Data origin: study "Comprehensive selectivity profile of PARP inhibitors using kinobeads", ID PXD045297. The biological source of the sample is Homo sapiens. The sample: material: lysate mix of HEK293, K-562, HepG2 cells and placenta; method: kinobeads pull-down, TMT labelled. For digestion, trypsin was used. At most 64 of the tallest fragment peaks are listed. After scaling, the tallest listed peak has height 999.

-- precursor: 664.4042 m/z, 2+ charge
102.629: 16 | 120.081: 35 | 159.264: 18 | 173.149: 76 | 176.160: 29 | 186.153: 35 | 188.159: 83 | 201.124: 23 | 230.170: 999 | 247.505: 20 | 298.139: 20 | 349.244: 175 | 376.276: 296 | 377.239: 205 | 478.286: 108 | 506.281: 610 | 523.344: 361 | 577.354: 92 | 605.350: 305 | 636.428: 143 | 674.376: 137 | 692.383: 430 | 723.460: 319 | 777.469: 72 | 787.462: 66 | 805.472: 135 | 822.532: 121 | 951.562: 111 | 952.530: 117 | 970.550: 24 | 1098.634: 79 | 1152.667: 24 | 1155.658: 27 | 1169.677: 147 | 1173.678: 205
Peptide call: [TMT6plex]-DFISLFK[TMT6plex]
Confidence: very likely
Competing matches: [TMT6plex]-FDISLFK[TMT6plex] (long shot)
The order of two neighbouring residues is in doubt.
Mods: a TMT 6/10/11-plex tag on the N-terminus and a TMT 6/10/11-plex tag on K7 | Chemical formula: C59[13C]8H104N10[15N]2O15 | Monoisotopic mass: 1326.7953 Da | Precursor mass error: -1.1 ppm | Bond coverage: 4 of 6 | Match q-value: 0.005 | Protein: Nuclear pore complex protein Nup205 (NUP205, Q92621) | Protein positions: 49-55 | Species: Homo sapiens | Cleavage: one end was not made by the enzyme
Peak assignments (top candidate): 376.28 is y1; 523.34 is y2; 636.43 is y3; 723.46 is y4; 605.35 is b3; 692.38 is b4; 805.47 is b5; 952.53 is b6; 674.38 is b4-H2O; 787.46 is b5-H2O; 577.35 is a3; 777.47 is a5; 201.12 is internal-IS; 120.08 is Imm-F; 230.17 is whole tag